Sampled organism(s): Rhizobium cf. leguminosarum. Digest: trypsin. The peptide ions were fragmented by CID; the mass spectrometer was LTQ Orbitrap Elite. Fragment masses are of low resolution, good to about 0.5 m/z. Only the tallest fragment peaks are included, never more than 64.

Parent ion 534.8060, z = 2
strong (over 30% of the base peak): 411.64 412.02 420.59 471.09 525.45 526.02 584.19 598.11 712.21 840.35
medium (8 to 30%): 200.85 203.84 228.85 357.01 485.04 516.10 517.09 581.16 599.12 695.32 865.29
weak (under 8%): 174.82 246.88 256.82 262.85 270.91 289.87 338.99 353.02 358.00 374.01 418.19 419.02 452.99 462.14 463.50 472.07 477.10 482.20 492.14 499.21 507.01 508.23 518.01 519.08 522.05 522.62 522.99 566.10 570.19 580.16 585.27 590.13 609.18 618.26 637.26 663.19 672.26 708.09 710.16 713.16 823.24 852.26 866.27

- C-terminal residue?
  Residue: lysine (K).

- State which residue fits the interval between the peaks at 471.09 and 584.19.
  The match is leucine or isoleucine (L/I): gap 113.10, residue mass 113.08.

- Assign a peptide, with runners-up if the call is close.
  {"DIQQLPGLGK": 0.99}

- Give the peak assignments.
  a2 at 200.85, y2 at 203.84, b2 at 228.85, b3-H2O at 338.99, b3 at 357.01, b3 13C at 358.00, y4 at 374.01, y8++ at 420.59, y5 at 471.09, y5 13C at 472.07, b4 at 485.04, parent-H2O++ at 525.45, a5 at 570.19, b5-H2O at 580.16, b5-NH3 at 581.16, y6 at 584.19, y6 13C at 585.27, b5 at 598.11, b5 13C at 599.12, b6 or y7-NH3 at 695.32, y7 at 712.21, y7 13C at 713.16, y8-NH3 at 823.24, y8 at 840.35, b8 at 865.29, b8 13C at 866.27

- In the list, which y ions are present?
  y2, y4, y5, y6, y7 and y8.

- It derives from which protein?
  Bacterial type II and III secretion system family protein (DLJ82_4505, A0A2Z4YN49, Rhizobium leguminosarum), residues 390 to 399 (not unique: other genes encoding it, 5).